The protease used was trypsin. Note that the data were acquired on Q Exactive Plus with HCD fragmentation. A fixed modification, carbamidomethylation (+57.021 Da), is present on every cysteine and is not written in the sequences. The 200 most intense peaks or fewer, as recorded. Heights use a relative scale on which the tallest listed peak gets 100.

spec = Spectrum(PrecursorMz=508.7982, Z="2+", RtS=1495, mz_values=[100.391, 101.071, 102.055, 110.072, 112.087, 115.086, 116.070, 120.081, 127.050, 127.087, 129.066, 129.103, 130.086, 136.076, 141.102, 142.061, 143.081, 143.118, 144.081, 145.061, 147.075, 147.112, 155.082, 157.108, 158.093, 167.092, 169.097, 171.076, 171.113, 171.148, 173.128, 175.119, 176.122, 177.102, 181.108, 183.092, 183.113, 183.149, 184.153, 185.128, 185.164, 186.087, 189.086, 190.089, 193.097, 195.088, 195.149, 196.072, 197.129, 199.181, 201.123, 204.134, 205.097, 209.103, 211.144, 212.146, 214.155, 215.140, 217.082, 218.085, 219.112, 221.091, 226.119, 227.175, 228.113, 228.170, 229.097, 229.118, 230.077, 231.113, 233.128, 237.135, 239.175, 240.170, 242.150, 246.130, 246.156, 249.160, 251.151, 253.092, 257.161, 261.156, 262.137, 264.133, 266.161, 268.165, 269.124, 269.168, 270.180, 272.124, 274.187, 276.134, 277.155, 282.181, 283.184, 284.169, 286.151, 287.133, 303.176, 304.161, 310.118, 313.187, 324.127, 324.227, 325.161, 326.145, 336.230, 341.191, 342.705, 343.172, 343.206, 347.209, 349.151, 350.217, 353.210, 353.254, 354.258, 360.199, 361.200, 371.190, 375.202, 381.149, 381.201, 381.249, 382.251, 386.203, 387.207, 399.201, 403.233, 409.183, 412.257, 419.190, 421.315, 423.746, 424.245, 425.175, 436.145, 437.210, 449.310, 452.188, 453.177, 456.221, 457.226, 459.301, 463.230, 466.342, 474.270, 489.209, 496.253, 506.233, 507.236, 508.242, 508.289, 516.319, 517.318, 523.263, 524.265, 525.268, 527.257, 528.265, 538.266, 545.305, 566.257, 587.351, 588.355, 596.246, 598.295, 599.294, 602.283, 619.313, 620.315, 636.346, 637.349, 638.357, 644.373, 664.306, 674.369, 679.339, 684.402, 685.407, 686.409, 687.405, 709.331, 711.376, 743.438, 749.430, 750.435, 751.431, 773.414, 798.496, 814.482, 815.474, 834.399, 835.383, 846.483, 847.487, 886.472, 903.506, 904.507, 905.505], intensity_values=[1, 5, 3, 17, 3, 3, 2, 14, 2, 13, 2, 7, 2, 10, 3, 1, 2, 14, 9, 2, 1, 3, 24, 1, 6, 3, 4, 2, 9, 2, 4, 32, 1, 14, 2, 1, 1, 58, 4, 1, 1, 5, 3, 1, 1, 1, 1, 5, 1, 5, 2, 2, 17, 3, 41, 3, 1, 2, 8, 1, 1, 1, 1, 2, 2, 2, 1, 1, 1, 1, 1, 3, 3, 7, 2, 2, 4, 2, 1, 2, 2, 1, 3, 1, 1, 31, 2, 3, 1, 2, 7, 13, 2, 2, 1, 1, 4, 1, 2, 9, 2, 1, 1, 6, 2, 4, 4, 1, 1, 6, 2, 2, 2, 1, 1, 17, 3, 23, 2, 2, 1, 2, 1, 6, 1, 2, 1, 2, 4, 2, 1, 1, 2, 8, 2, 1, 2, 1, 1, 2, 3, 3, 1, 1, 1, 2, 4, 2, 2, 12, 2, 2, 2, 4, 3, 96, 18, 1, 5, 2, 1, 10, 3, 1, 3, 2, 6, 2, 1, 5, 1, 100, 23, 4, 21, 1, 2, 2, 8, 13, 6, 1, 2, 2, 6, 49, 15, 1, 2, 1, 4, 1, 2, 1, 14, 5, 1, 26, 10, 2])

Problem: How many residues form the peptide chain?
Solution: The peptide is 9 residues long.

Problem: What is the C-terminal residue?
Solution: Arginine, symbol R.

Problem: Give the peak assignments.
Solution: y1+ at 175.12, y2+ at 303.18, y3+ at 360.20, y4+ at 523.26, y4++ at 262.14, y5+ at 636.35, y6+ at 749.43, y7+ at 846.48, y7++ at 423.75, y8+ at 903.51, b2+ at 171.11, b3+ at 268.17, b4+ at 381.25, y1-H2O+ at 157.11, y1-NH3+ at 158.09, y2-NH3+ at 286.15, y3-NH3+ at 343.17, y4-NH3+ at 506.23, y8-NH3+ at 886.47, a2+ at 143.12, a3+ at 240.17, a4+ at 353.25, internal GP-CO at 127.09, internal GP at 155.08, internal PL-CO at 183.15, internal GQ at 186.09, internal YG-CO at 193.10, internal LI-CO at 199.18, internal PL at 211.14, internal YG at 221.09, internal LI at 227.18, internal IY-CO at 249.16, internal IY at 277.16, internal PLI at 324.23, internal YGQ at 349.15, imm. Q at 101.07, imm. R-NH3 at 112.09, imm. Y at 136.08, y1+ isotope at 176.12, internal PL-CO isotope at 184.15, internal PL isotope at 212.15, b3+ isotope at 269.17, a4+ isotope at 354.26, y3+ isotope at 361.20, b4+ isotope at 382.25, y7++ isotope at 424.25, y4-NH3+ isotope at 507.24, y4+ isotope at 524.27, y4+ 2nd isotope at 525.27, y5+ isotope at 637.35, y5+ 2nd isotope at 638.36, y6+ isotope at 750.44, y7+ isotope at 847.49, y8+ isotope at 904.51, y8+ 2nd isotope at 905.51

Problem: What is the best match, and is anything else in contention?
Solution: LGPLIYGQR (99%)

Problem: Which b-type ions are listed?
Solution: b2, b3 and b4.

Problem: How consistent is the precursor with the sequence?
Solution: The calculated m/z equals 508.7980; accordingly, the error equals +0.4 ppm.